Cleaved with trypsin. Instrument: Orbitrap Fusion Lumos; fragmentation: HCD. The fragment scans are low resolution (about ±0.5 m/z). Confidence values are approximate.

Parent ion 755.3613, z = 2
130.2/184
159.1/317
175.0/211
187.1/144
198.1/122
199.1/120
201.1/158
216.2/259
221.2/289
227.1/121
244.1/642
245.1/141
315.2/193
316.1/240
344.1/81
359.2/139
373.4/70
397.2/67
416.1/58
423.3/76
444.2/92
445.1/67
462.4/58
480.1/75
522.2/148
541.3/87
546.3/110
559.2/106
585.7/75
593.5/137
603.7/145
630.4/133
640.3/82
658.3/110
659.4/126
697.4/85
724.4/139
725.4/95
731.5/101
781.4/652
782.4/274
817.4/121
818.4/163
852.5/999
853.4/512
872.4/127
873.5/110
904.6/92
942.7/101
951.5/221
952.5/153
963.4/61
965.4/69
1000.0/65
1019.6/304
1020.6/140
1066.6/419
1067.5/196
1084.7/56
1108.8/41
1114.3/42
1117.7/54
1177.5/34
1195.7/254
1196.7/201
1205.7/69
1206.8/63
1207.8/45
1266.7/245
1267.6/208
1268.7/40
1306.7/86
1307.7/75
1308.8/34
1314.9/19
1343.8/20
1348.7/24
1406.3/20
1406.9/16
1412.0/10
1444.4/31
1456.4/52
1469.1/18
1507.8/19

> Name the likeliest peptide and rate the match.
GWAEDVAGMAYALR
Probability: 99%

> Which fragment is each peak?
y8+	852.5
y7+	781.4
b2+	244.1
y8+ 13C	853.4
y10+	1066.6
immonium W	159.1
y7+ 13C	782.4
a2+	216.2
y11+	1195.7
y12+	1266.7
y9+	951.5
y1+	175.0
y12+ 13C	1267.6
y11+ 13C	1196.7
y10+ 13C	1067.5
b3+	315.2
y9+ 13C	952.5
y4+	522.2
y3+	359.2
y6+	724.4
y5+	593.5
a6+	630.4
b2-NH3+	227.1
b6+	658.3
b5+	559.2
b4+	444.2
b5-H2O+	541.3
b6-H2O+	640.3
a4+	416.1
y11-H2O+	1177.5

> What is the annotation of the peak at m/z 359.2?
For m/z 359.2, the assignment is y3+: the last 3 residues (ALR), charge 1+.

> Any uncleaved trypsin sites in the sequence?
Zero.

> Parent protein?
Catenin delta-2 (Ctnnd2, O35927), residues 877 to 890.